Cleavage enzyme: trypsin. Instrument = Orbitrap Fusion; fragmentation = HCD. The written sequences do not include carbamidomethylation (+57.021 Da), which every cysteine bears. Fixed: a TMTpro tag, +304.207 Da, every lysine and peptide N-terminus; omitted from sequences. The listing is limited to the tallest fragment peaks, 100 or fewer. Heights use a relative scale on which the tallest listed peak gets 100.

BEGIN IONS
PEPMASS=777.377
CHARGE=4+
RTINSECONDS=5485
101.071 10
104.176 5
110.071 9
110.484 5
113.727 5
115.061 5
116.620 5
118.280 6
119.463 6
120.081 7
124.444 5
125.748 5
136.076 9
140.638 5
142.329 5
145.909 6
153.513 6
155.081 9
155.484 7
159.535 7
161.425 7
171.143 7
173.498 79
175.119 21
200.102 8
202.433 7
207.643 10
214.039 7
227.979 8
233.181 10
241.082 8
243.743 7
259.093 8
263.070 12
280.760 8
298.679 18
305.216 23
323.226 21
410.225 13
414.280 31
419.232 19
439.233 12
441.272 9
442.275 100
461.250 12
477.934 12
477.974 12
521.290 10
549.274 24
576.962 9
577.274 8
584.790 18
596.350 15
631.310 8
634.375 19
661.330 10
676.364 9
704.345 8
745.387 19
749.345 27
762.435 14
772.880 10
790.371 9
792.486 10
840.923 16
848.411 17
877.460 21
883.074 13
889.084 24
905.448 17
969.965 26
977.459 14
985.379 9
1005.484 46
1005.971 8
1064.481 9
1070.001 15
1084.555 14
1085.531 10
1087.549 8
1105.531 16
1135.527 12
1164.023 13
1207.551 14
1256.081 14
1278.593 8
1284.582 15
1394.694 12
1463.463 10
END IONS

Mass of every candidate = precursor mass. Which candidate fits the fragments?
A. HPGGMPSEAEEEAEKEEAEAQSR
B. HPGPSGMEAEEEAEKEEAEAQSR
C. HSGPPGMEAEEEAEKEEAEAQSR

B
Matched b and y ions: 18 for A, 21 for B and 17 for C.

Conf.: 0.99
Ions assigned:
  101.071 imm Q
  110.071 imm H
  155.081 internal PG
  175.119 y1
  200.102 internal AQ
  241.082 internal EE-18
  259.093 internal EE
  298.679 b3^2
  305.216 tag ion
  410.225 b6-18^2
  414.280 a1
  419.232 b6^2
  442.275 b1
  461.250 y4
  549.274 b8^2
  584.790 b9^2
  596.350 b3
  661.330 y6
  676.364 y9^2
  762.435 internal EAEK
  772.880 prec-18^4
  790.371 y7
  840.923 y12^2
  889.084 y22^3
  905.448 y13^2
  969.965 y14^2
  1005.484 y15^2
  1070.001 y16^2
  1085.531 b15-18^2
  1135.527 y17^2
  1207.551 y19^2
  1256.081 y20^2
  1284.582 y21^2